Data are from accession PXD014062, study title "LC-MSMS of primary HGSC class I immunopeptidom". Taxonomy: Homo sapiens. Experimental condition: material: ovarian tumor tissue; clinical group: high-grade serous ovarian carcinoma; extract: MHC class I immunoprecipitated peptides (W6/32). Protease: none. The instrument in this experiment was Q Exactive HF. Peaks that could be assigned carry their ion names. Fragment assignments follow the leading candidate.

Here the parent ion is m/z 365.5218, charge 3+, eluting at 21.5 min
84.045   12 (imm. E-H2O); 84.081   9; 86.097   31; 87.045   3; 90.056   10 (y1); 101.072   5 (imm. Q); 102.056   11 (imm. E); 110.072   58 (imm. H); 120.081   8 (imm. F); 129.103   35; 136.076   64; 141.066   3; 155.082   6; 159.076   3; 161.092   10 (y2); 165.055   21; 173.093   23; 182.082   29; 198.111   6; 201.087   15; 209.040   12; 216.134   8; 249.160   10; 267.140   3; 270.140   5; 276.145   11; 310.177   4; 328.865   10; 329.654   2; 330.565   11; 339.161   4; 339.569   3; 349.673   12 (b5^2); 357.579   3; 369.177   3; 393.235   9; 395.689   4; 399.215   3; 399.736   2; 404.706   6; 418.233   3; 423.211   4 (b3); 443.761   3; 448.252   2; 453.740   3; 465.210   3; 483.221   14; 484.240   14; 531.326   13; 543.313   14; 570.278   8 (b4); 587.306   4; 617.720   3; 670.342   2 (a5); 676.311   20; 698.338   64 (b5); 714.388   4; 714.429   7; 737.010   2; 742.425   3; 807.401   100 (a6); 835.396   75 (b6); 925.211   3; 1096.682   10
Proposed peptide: REHFQHVAA, 99%
Chemical formula: C48H71N17O13
Theoretical neutral mass: 1093.5417 Da
Error: +1.7 ppm
Matched intensity: 44%
Taxon: Homo sapiens
Measured neutral mass: 1093.544 Da